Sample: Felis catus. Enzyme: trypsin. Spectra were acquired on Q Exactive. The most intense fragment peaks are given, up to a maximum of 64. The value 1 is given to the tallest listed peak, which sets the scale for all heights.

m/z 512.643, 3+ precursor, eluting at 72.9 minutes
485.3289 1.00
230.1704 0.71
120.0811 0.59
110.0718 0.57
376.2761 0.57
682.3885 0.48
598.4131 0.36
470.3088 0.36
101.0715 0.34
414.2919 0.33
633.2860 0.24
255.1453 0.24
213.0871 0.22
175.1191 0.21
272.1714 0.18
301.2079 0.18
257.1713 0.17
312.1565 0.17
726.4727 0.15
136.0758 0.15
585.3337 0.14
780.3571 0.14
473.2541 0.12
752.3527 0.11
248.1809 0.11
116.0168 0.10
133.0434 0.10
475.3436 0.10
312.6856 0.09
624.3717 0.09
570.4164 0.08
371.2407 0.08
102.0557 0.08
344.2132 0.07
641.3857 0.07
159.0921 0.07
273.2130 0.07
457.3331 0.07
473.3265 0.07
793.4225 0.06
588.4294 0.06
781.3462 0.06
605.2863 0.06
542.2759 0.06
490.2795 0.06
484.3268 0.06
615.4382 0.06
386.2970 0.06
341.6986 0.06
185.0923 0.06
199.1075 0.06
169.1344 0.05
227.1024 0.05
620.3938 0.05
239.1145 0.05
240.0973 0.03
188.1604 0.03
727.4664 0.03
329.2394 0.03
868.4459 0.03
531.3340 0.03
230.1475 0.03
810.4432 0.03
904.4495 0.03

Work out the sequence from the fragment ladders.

For the precursor at m/z 512.643 in charge state 3+, the neutral mass is 1534.907 Da.

Start at 19.018 (water plus a proton) and follow the y series from the C-terminus:
y1 175.1191: +156.1013 = R
y2 272.1714: +97.0523 = P
y3 371.2407: +99.0693 = V
y4 470.3088: +99.0681 = V
y5 585.3337: +115.0249 = D
y6 682.3885: +97.0548 = P
y7 810.4432: +128.0547 = Q
Going from the last y ion to the whole peptide (MH+): 725.47 = residues left unassigned

From the N-terminus, the b series, with one proton (1.007) as its origin:
b1 301.2079: +300.2006 = A with the terminal +229.16
b2 414.2919: +113.0840 = L/I
b3 485.3289: +71.0370 = A
b4 598.4131: +113.0842 = L/I
b5 726.4727: +128.0596 = Q

Spectrum assigned to [TMT6plex]-ALALQQPDVVPR (calc. 1534.903 Da). The steps do not tell L from I, so the letters chosen there are not shown by the ladders.

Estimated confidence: confident
Annotation: 101.0715 -> immonium Q, 175.1191 -> y1, 230.1704 -> whole tag, 255.1453 -> y2-NH3, 272.1714 -> y2, 273.2130 -> a1, 301.2079 -> b1, 312.1565 -> internal-PDV, 341.6986 -> y6^2+, 371.2407 -> y3, 386.2970 -> a2, 414.2919 -> b2, 457.3331 -> a3, 470.3088 -> y4, 485.3289 -> b3, 570.4164 -> a4, 585.3337 -> y5, 598.4131 -> b4, 682.3885 -> y6, 726.4727 -> b5, 793.4225 -> y7-NH3, 810.4432 -> y7